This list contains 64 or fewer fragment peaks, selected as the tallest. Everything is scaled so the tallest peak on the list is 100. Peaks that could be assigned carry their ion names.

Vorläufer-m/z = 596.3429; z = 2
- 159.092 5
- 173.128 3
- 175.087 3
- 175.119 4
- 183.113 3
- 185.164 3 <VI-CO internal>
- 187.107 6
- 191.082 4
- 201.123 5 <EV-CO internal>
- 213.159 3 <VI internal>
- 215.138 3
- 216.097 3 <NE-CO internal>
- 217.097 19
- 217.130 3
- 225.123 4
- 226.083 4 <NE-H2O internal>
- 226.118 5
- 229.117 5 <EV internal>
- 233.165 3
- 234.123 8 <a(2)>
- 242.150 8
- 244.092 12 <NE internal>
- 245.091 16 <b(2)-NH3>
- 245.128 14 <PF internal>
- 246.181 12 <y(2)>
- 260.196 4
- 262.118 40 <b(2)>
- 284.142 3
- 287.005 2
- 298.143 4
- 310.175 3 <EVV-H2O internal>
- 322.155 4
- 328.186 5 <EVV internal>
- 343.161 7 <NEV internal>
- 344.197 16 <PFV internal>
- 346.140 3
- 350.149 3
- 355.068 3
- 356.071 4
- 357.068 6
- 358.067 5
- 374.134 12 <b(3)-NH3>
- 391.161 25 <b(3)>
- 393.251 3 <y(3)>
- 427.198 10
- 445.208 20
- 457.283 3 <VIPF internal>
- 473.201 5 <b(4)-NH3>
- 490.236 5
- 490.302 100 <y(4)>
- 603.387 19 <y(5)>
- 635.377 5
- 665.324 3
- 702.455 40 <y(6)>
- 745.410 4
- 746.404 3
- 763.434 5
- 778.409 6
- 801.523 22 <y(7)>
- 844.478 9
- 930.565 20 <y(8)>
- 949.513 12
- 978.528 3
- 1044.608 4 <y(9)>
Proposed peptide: FNEVVIPFVK
Chance of being right: 99%
Calculated monoisotopic mass: 1190.6699 Da; Explained intensity: 67%; Bond coverage: 8 of 9; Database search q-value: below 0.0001; From protein: AB hydrolase-1 domain-containing protein (aq_327, O66664); Taxon: Aquifex aeolicus

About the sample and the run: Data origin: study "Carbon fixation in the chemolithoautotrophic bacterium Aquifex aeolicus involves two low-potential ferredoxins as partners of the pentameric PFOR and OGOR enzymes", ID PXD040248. Sample from Aquifex aeolicus. Recorded for this sample: strain: VF5; material: cells; medium: SME mineral medium with thiosulfate under H2/CO2; time: late exponential phase; extract: total protein extract (5% SDS), S-Trap digestion. Digestion of the proteins employed trypsin. The instrument in this experiment was Q Exactive; ions were fragmented by HCD.